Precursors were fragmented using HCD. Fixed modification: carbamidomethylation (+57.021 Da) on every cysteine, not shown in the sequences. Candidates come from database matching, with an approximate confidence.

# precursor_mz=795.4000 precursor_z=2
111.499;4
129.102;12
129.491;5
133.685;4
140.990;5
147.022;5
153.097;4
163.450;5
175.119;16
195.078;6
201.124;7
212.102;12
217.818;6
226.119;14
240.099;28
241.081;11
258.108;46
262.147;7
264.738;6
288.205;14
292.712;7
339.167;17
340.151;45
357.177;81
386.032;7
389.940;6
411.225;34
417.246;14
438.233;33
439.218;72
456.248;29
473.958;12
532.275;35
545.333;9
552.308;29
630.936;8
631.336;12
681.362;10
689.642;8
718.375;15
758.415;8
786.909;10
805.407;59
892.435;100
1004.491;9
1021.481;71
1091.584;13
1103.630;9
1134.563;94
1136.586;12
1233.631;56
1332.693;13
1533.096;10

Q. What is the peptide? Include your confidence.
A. QEVVLESSSVDELR - 0.99

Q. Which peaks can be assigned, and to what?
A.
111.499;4 [none]
129.102;12 [none]
129.491;5 [none]
133.685;4 [none]
140.990;5 [none]
147.022;5 [none]
153.097;4 [none]
163.450;5 [none]
175.119;16 [y1]
195.078;6 [none]
201.124;7 [none]
212.102;12 [none]
217.818;6 [none]
226.119;14 [none]
240.099;28 [b2-H2O]
241.081;11 [b2-NH3]
258.108;46 [b2]
262.147;7 [none]
264.738;6 [none]
288.205;14 [y2]
292.712;7 [none]
339.167;17 [b3-H2O]
340.151;45 [b3-NH3]
357.177;81 [b3]
386.032;7 [none]
389.940;6 [none]
411.225;34 [none]
417.246;14 [y3]
438.233;33 [b4-H2O]
439.218;72 [b4-NH3]
456.248;29 [b4]
473.958;12 [none]
532.275;35 [y4]
545.333;9 [none]
552.308;29 [b5-NH3]
630.936;8 [none]
631.336;12 [y5]
681.362;10 [none]
689.642;8 [none]
718.375;15 [y6]
758.415;8 [none]
786.909;10 [none]
805.407;59 [y7]
892.435;100 [y8]
1004.491;9 [none]
1021.481;71 [y9]
1091.584;13 [none]
1103.630;9 [none]
1134.563;94 [y10]
1136.586;12 [none]
1233.631;56 [y11]
1332.693;13 [y12]
1533.096;10 [none]